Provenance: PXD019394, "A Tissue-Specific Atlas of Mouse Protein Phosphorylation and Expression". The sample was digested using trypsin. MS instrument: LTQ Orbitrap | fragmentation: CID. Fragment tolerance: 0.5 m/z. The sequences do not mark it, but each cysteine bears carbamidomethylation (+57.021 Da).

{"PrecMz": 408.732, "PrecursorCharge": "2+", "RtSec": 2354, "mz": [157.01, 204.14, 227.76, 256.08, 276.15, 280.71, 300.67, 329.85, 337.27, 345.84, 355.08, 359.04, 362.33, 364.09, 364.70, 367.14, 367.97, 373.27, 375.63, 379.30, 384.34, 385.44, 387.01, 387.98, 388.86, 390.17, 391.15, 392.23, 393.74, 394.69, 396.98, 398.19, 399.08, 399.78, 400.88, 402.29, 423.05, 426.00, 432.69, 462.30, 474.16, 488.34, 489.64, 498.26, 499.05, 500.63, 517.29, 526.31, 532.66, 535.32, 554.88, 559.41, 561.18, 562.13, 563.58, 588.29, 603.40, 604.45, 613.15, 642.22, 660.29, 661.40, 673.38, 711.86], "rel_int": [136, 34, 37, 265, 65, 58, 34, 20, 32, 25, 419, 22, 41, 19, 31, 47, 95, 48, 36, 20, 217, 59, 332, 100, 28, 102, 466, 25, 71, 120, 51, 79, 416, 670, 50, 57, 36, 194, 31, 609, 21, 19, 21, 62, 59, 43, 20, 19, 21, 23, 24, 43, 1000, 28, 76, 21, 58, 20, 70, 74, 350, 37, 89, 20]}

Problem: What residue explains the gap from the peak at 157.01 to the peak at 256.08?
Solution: A residue mass of 99.07, that of valine (V), matches the observed gap of 99.07.

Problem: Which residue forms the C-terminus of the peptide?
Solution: R, arginine.

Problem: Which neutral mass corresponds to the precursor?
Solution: Using (m/z − 1.00728) × 2, the mass is 815.449 Da.

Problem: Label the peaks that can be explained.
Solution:
- y2, 276.15
- y3, 391.15
- y4, 462.30
- y5, 561.18
- y6, 660.29
- b1, 157.01
- b2, 256.08
- b3, 355.08
- b6, 642.22
- precursor-H2O^2, 399.78
- y3 iso1, 392.23
- y5 iso1, 562.13
- y6 iso1, 661.40

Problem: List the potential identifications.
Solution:
#1 (carb)-LVVADTR, probability 85%
#2 something else, probability 15%

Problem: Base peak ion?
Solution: Peak at m/z 561.18, assigned y5: the last 5 residues (VADTR), charge 1+.

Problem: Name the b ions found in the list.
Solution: b1, b2, b3 and b6.

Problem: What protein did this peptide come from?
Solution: Ubiquitin-like modifier-activating enzyme 1 Y (Uba1y, P31254), residues 185 to 191 (not unique: other genes encoding it, 2).

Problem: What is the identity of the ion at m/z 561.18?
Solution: m/z 561.18 is y5: the last 5 residues (VADTR), charge 1+.